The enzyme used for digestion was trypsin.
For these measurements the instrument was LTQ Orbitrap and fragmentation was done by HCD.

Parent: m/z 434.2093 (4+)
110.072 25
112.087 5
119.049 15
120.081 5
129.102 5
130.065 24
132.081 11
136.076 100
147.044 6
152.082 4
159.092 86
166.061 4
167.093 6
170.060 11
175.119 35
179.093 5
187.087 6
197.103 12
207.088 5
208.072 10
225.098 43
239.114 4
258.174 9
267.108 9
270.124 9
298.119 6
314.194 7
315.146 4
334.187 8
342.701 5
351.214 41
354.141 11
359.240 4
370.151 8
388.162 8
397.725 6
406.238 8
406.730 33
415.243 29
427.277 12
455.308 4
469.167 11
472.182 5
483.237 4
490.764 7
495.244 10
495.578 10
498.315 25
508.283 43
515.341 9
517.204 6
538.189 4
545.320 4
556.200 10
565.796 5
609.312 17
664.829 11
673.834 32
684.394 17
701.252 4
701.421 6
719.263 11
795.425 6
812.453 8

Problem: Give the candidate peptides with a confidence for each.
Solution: YSHESDWQWALRR, 0.99

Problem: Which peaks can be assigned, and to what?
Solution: 175.119 = y1 | 515.341 = y4 | 258.174 = y4 2+ | 701.421 = y5 | 351.214 = y5 2+ | 415.243 = y6 2+ | 508.283 = y7 2+ | 565.796 = y8 2+ | 609.312 = y9 2+ | 673.834 = y10 2+ | 495.244 = y11 3+ | 388.162 = b3 | 517.204 = b4 | 719.263 = b6 | 314.194 = y2-NH3 | 427.277 = y3-NH3 | 498.315 = y4-NH3 | 684.394 = y5-NH3 | 342.701 = y5-NH3 2+ | 812.453 = y6-NH3 | 406.730 = y6-NH3 2+ | 664.829 = y10-H2O 2+ | 370.151 = b3-H2O | 701.252 = b6-H2O | 197.103 = internal SH-CO | 207.088 = internal SH-H2O | 225.098 = internal SH | 239.114 = internal HE-CO | 267.108 = internal HE | 315.146 = internal WQ | 354.141 = internal SHE | 469.167 = internal HESD | 110.072 = imm(H) | 112.087 = imm(R-NH3) | 136.076 = imm(Y) | 159.092 = imm(W) | 495.578 = y11 3+ 13C

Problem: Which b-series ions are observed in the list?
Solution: b3, b4 and b6.

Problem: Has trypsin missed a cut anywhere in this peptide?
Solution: 1; cleavage was missed after R12.